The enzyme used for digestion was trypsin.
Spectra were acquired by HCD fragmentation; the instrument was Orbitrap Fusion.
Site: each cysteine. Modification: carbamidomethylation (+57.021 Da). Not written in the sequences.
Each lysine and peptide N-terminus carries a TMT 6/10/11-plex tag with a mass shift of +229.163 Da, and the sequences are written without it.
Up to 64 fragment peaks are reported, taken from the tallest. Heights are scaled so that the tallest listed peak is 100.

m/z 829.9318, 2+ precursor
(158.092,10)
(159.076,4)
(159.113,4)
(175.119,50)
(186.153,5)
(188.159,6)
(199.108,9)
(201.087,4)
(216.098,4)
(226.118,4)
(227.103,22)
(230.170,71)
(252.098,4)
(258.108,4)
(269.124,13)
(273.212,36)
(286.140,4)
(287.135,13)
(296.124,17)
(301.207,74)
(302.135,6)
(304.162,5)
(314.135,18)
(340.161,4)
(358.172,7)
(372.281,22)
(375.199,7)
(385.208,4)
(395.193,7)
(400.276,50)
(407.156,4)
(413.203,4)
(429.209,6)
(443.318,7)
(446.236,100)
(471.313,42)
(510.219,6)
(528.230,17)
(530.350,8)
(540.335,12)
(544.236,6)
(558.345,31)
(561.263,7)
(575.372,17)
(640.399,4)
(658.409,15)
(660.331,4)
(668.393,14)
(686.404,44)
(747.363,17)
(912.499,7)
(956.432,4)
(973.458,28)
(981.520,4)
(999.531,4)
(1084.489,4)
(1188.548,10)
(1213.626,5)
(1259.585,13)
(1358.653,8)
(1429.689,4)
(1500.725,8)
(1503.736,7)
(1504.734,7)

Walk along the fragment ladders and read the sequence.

Precursor: m/z 829.9318; charge: 2+; neutral mass: 1657.849 Da.

y series | from C-terminus | start H2O + H+ (19.018):
y1 175.119: +156.101 = R
y2 304.162: +129.043 = E
y3 375.199: +71.037 = A
y4 446.236: +71.037 = A
y5 561.263: +115.027 = D
y6 660.331: +99.068 = V
y7 747.363: +87.032 = S
y9 973.458: +226.095 = a mass that would fit E + P
y11 1188.548: +215.090 = a mass that would fit N + T, or Q + S
y12 1259.585: +71.037 = A
y13 1358.653: +99.068 = V
Spacing between the final y ion and MH+: 300.20 = A with the terminal +229.16

b fragments, read from the N-terminus, starting with one proton (1.007):
b1 301.207: +300.200 = A with the terminal +229.16
b2 400.276: +99.069 = V
b3 471.313: +71.037 = A
b4 558.345: +87.032 = S
b5 686.404: +128.059 = Q
b7 912.499: +226.095 = a mass that would fit E + P
b8 999.531: +87.032 = S
b10 1213.626: +214.095 = a mass that would fit D + V

Combined: AVASQ<gap 226.095>SVDAAER. These steps give only the mass of each gap.

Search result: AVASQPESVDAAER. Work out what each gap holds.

226.095 = PE (calculated 226.095)
Peptide mass: 1657.847 Da (calculated).

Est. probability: 99%
Explained peaks: 158.09: y1-NH3 | 159.08: int AS | 175.12: y1 | 199.11: int PE-CO | 201.09: int AE | 216.10: int SQ | 226.12: int QP | 227.10: int PE | 230.17: intact tag | 258.11: int DAA | 273.21: a1 | 286.14: int VDA | 287.14: y2-NH3 | 296.12: int PES-H2O | 301.21: b1 | 302.14: int SVD | 304.16: y2 | 314.14: int PES | 358.17: y3-NH3 | 372.28: a2 | 375.20: y3 | 400.28: b2 | 413.20: int PESV | 429.21: y4-NH3 | 443.32: a3 | 446.24: y4 | 471.31: b3 | 528.23: int PESVD | 530.35: a4 | 540.34: b4-H2O | 544.24: y5-NH3 | 558.35: b4 | 561.26: y5 | 658.41: a5 | 660.33: y6 | 668.39: b5-H2O | 686.40: b5 | 747.36: y7 | 912.50: b7 | 956.43: y9-NH3 | 973.46: y9 | 981.52: b8-H2O | 999.53: b8 | 1084.49: y10-NH3 | 1188.55: y11 | 1213.63: b10 | 1259.59: y12 | 1358.65: y13